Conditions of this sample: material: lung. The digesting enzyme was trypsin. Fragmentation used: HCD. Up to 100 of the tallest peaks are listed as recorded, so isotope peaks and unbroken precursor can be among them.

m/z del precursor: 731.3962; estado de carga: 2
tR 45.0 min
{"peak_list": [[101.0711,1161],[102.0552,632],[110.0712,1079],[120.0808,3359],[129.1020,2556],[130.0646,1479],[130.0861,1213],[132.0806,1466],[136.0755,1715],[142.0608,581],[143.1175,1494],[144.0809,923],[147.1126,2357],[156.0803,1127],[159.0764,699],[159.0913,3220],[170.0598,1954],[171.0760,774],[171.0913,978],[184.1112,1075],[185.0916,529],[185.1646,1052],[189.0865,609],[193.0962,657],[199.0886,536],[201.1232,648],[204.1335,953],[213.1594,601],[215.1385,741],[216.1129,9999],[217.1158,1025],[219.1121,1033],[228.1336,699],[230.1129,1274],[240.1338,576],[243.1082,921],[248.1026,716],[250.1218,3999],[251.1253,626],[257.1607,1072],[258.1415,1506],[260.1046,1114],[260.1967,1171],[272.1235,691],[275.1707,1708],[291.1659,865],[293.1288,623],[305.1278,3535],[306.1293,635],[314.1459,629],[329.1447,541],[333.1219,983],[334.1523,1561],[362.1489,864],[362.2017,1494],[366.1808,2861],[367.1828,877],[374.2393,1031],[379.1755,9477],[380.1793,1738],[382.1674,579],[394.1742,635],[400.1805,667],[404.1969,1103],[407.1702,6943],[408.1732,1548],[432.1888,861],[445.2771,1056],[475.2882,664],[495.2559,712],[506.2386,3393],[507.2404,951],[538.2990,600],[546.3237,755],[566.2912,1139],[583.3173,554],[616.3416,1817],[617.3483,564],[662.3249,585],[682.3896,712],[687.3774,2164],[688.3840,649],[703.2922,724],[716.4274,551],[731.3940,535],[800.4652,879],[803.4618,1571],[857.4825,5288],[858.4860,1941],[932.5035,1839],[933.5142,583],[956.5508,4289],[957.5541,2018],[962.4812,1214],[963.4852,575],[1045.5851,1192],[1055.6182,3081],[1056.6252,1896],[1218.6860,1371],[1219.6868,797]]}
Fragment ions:
147.1126  y1
275.1707  y2
374.2393  y3
445.2771  y4
616.3416  y6
687.3774  y7
800.4652  y8
857.4825  y9
956.5508  y10
1055.6182  y11
1218.6860  y12
407.1702  b2
506.2386  b3
662.3249  b5
129.1020  y1-H2O
130.0861  y1-NH3
257.1607  y2-H2O
258.1415  y2-NH3
216.1129  a1
379.1755  a2
731.3940  precursor++
228.1336  int VQ
243.1082  int AGN
314.1459  int AGNA
101.0711  Q immonium
136.0755  Y immonium
159.0913  W immonium
217.1158  a1 M+1
380.1793  a2 M+1
408.1732  b2 M+1
507.2404  b3 M+1
617.3483  y6 M+1
688.3840  y7 M+1
858.4860  y9 M+1
957.5541  y10 M+1
1056.6252  y11 M+1
1219.6868  y12 M+1
Candidate: (cam)-WYVVGLAGNAVQK
P(correct): 85%
Other possibilities: another sequence or form (15%)
Mods: carbamidomethylation on the N-terminus; Matched intensity: 55%; Bonds covered: 11 of 12; Order not fixed by the main ion series: G8-N9